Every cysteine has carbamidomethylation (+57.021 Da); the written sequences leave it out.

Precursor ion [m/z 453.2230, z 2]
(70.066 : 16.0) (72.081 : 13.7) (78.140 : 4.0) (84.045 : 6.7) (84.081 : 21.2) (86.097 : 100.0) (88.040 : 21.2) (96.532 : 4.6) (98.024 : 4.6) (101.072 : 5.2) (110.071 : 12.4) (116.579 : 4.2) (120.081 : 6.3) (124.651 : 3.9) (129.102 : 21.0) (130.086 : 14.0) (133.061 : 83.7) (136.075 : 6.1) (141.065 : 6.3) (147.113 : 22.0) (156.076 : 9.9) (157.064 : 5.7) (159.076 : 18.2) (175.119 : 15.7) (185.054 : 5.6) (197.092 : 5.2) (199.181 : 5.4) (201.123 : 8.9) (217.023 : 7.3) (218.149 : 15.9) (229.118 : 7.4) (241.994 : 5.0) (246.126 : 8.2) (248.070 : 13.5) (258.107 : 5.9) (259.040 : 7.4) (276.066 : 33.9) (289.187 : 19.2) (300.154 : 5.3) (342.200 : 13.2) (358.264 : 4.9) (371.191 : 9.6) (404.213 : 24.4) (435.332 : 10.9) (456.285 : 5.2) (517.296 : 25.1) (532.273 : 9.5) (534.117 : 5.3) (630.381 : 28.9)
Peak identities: 147.113 y1 | 218.149 y2 | 289.187 y3 | 404.213 y4 | 517.296 y5 | 630.381 y6 | 276.066 b2 | 129.102 y1-H2O | 130.086 y1-NH3 | 201.123 y2-NH3 | 88.040 a1 | 248.070 a2 | 229.118 IN[+0.9840] internal | 258.107 N[+0.9840]AA internal | 300.154 IN[+0.9840]A internal | 342.200 LIN[+0.9840] internal | 371.191 IN[+0.9840]AA internal | 84.081 immonium K-NH3 | 86.097 immonium L/I
Peptide candidates:
#1 DCLIN[+0.9840]AAK (confident)
Precursor error: -1.1 ppm
Order not fixed by the main ion series: D1-C2

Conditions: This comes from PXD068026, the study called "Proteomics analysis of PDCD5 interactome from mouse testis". Material from Mus musculus was analysed. Sample details: material: testis; genotype: wild type; extract: PDCD5 immunoprecipitate. For digestion, trypsin was used. Data acquired on Q Exactive Plus. The peak lists were processed by MaxQuant, which moves fragments of known charge to their 1+ m/z.